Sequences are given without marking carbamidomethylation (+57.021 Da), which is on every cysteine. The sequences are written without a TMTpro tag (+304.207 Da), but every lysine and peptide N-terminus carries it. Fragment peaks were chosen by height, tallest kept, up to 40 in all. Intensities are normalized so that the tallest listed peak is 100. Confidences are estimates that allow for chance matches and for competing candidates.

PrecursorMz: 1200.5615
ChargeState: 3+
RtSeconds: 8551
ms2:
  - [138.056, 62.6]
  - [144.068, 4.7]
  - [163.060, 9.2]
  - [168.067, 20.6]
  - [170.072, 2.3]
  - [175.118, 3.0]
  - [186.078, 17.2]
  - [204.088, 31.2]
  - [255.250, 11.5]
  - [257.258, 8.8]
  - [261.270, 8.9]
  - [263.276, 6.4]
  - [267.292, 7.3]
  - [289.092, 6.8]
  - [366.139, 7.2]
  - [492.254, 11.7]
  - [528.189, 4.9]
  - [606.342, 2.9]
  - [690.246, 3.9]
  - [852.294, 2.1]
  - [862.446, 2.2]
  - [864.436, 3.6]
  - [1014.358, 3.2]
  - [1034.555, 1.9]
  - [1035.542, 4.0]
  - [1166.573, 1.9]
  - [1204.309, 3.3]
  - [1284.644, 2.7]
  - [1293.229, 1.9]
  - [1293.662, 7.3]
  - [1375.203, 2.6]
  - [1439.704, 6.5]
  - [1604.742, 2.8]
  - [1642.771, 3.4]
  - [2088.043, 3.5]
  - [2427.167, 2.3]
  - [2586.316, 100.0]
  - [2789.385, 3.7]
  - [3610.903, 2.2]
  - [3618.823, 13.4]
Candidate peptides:
1) AMN(HexNAc2Hex5)TSQVEALGIQMLPGYR (0.90)
Chemical formula: C143[13C]7H248N28[15N]2O66S2
Calculated mass: 3598.6589 Da
Precursor mass error: +1.0 ppm
Observed mass: 3598.663 Da
Annotated peaks: Y1 2586.316; HexNAc fragment 138.056; HexNAc 204.088; HexNAc-2H2O 168.067; HexNAc-H2O 186.078; y4 492.254; Y1 2+ 1293.662; HexHexNAc 366.139; Hex2HexNAc 528.189; HexNAc fragment 144.068; Y2 2789.385; y7 864.436; y1 175.118; y9 1034.555

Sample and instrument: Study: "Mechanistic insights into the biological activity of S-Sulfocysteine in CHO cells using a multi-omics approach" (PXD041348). The origin of the sample is Cricetulus griseus. Recorded for this sample: run type: fraction series; strain: CHO-K1 GS; material: cells; extract: tryptic peptides, high pH reversed-phase fraction; fraction: fraction 3. Proteolytic enzyme: trypsin. The data come from timsTOF Pro.